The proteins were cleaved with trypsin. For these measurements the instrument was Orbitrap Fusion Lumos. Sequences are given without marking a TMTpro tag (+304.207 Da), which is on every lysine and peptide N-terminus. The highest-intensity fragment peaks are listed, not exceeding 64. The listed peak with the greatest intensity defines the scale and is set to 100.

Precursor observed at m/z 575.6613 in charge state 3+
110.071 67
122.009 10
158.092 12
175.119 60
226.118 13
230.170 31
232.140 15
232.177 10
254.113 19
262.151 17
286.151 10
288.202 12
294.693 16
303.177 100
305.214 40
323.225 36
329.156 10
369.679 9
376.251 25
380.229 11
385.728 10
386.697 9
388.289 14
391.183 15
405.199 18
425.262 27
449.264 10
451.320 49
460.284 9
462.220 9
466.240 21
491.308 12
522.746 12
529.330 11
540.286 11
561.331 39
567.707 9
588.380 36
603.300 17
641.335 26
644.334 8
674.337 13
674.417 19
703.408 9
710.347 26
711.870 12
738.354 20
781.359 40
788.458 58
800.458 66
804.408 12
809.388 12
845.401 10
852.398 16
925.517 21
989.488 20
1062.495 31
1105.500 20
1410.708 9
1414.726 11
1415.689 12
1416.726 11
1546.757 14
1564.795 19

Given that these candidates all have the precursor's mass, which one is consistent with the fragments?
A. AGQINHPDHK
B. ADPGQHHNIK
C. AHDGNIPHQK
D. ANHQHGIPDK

Option A.

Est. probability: 99%
Marked peaks:
- y1, 451.320
- y2, 588.380
- y2(2+), 294.693
- y3, 703.408
- y4, 800.458
- b1, 376.251
- b3, 561.331
- b4, 674.417
- b5, 788.458
- b6, 925.517
- immonium H, 110.071
- cleaved tag, 305.214